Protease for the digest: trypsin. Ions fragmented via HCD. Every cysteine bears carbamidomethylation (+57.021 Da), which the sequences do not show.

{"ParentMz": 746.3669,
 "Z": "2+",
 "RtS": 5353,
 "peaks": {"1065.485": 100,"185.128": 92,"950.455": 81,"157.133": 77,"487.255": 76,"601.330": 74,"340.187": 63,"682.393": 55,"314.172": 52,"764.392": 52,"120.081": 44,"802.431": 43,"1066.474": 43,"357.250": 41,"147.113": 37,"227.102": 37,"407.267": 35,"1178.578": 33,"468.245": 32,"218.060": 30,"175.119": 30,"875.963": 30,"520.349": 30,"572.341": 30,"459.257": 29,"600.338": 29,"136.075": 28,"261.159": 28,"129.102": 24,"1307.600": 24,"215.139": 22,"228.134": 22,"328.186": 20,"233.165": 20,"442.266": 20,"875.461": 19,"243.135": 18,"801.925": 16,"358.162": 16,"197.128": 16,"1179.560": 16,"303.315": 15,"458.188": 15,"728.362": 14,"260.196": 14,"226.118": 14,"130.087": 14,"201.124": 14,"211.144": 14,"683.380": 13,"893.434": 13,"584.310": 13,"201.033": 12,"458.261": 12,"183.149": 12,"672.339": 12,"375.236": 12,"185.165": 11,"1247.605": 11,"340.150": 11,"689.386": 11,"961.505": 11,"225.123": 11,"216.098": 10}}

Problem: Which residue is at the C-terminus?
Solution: Arginine [R].

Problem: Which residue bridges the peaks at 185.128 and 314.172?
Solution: Taking the difference yields 129.044, in agreement with glutamate (E), residue mass 129.043.

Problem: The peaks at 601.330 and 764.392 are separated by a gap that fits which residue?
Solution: gap=163.062; residue=tyrosine (Y); residue mass=163.063

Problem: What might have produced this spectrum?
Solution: ALELDGEYPESLR
Est. probability: 99%
Competing matches: none

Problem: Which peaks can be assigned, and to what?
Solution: 175.119 (y1 +R), 375.236 (y3 +SL), 601.330 (y5 +PE), 764.392 (y6 +Y), 893.434 (y7 +E), 950.455 (y8 +G), 1065.485 (y9 +D), 1178.578 (y10 +L), 1307.600 (y11 +E), 185.128 (b2 +AL), 314.172 (b3 +E), 487.255 (y4-NH3), 584.310 (y5-NH3), 157.133 (a2), 201.124 (SL internal), 215.139 (LE-CO internal), 225.123 (LE-H2O internal), 227.102 (PE internal), 243.135 (LE internal), 340.150 (ELD-H2O internal), 358.162 (ELD internal), 136.075 (imm. Y)

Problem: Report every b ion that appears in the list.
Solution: b2 and b3.

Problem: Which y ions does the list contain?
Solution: y1, y3, y5, y6, y7, y8, y9, y10 and y11.

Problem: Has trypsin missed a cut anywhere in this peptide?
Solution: No.